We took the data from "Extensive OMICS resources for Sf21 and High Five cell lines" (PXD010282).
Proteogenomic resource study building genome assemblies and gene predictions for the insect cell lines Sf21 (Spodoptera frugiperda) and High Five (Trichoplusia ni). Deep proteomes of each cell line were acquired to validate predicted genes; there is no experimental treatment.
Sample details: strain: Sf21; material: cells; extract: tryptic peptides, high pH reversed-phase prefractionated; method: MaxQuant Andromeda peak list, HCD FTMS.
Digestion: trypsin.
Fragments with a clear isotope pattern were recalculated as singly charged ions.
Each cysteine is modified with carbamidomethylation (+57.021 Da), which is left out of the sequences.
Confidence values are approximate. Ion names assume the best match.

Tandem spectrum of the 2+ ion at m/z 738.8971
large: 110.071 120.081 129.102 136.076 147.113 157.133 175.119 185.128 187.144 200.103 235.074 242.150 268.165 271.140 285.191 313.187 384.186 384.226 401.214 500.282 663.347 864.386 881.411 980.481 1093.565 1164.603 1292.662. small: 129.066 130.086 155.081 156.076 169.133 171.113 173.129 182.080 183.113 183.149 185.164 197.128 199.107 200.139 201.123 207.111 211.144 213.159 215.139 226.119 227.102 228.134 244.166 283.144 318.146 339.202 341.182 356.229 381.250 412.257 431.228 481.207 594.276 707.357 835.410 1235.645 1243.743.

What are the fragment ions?
175.119 (y1 +R) | 401.214 (y3 +PE) | 500.282 (y4 +V) | 663.347 (y5 +Y) | 881.411 (y6 +W(+31.99)) | 980.481 (y7 +V) | 1093.565 (y8 +L) | 1164.603 (y9 +A) | 1235.645 (y10 +A) | 1292.662 (y11 +G) | 185.128 (b2 +AI) | 242.150 (b3 +G) | 313.187 (b4 +A) | 384.226 (b5 +A) | 384.186 (y3-NH3) | 864.386 (y6-NH3) | 157.133 (a2) | 285.191 (a4) | 356.229 (a5) | 129.066 (int(GA)) | 169.133 (int(VP-CO)) | 171.113 (int(IG)) | 185.164 (int(LV-CO)) | 197.128 (int(VP)) | 199.107 (int(PE-CO)) | 200.103 (int(GAA)) | 213.159 (int(LV)) | 227.102 (int(PE)) | 318.146 (int(VW(+31.99))) | 431.228 (int(LVW(+31.99))) | 481.207 (int(VW(+31.99)Y)) | 136.076 (immonium Y)

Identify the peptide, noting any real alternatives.
AIGAALVW(+31.99)YVPER (0.90)

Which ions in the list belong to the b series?
b2, b3, b4 and b5.